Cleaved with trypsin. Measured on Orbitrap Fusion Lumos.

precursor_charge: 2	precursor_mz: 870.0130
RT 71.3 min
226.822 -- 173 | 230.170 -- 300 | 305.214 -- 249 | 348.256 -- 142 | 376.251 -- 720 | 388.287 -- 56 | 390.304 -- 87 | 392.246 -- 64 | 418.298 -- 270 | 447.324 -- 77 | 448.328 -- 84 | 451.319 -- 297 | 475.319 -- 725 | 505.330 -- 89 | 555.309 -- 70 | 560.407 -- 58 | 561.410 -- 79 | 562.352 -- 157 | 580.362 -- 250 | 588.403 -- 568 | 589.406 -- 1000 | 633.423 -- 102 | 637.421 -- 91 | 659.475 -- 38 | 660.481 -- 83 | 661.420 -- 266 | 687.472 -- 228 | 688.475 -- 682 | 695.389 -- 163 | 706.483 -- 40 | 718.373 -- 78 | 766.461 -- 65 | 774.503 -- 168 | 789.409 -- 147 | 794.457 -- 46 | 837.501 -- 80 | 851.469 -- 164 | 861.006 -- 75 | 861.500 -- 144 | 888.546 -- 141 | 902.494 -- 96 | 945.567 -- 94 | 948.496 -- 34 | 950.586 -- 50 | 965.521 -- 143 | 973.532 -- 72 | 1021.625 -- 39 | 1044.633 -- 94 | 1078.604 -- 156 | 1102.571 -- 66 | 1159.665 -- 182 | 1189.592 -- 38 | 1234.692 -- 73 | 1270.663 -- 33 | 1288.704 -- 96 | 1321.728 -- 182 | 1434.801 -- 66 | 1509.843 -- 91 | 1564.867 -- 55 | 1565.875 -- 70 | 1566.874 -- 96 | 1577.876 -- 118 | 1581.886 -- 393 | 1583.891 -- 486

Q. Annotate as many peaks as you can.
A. 451.319 [y1 +K[TMTpro]] | 580.362 [y2 +E] | 695.389 [y3 +D] | 794.457 [y4 +V] | 965.521 [y6 +NG] | 1078.604 [y7 +L] | 1234.692 [y9 +GV] | 1321.728 [y10 +S] | 418.298 [b1 +[TMTpro]-L] | 505.330 [b2 +S] | 562.352 [b3 +G] | 661.420 [b4 +V] | 774.503 [b5 +L] | 888.546 [b6 +N] | 945.567 [b7 +G] | 1044.633 [b8 +V] | 1159.665 [b9 +D] | 1288.704 [b10 +E] | 948.496 [y6-17] | 390.304 [a1] | 633.423 [a4] | 861.006 [precursor-18^2+] | 861.500 [precursor-17^2+] | 305.214 [cleaved tag]

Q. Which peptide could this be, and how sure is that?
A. [TMTpro]-LSGVLNGVDEK[TMTpro]
Match confidence: 99%
Apparently also in the isolation window: [TMTpro]-SYYALAESVK[TMTpro] (2+, m/z 870.00): 555.309 [b2] | 637.421 [y3] | 718.373 [b3] | 766.461 [y4] | 789.409 [b4] | 837.501 [y5] | 902.494 [b5] | 950.586 [y6] | 973.532 [b6] | 1021.625 [y7] | 1102.571 [b7]